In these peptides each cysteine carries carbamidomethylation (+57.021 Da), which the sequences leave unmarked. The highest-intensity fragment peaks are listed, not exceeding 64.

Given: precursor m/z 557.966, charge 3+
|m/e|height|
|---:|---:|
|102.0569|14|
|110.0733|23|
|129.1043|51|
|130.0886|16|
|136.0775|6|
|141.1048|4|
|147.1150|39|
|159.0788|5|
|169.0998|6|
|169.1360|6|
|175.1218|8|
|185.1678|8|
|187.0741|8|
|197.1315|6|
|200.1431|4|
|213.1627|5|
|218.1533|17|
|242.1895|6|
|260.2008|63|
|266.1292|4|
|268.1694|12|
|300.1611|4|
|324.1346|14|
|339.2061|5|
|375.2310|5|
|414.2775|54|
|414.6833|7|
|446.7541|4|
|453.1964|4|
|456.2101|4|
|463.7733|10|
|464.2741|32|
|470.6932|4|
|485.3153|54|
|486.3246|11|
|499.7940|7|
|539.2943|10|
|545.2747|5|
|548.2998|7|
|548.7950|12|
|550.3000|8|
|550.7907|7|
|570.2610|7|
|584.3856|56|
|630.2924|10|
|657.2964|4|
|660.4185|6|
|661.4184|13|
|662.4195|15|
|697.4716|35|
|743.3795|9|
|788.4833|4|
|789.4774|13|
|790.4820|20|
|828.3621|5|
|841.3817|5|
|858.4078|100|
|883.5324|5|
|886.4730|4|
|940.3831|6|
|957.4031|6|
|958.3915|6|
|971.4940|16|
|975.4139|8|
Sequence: EDKTNSNGEIVAPVAK (uncertain); or EDKTNSNGELVAPVAK (uncertain)
Fragment matches (top candidate): 102.0569 a1, 129.1043 y1-H2O, 130.0886 y1-NH3, 147.1150 y1, 200.1431 y2-H2O, 218.1533 y2, 268.1694 internal VAP, 300.1611 internal GEI, 339.2061 internal APVA, 414.2775 y4, 414.6833 b8-H2O^2, 485.3153 y5, 570.2610 b5-H2O, 584.3856 y6, 657.2964 b6-H2O, 697.4716 y7, 828.3621 b8-H2O, 883.5324 y9, 957.4031 b9-H2O, 958.3915 b9-NH3, 975.4139 b9

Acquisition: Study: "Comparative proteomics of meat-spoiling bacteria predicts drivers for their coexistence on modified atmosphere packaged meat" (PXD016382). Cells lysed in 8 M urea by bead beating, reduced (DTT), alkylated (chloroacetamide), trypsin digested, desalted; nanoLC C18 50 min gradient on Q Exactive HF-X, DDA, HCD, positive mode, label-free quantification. Conditions of this sample: material: bacterial cells; medium: meat simulation medium; time: exponential growth phase. Enzyme: trypsin. Tandem mass spectra were obtained on Q Exactive HF-X by means of HCD fragmentation.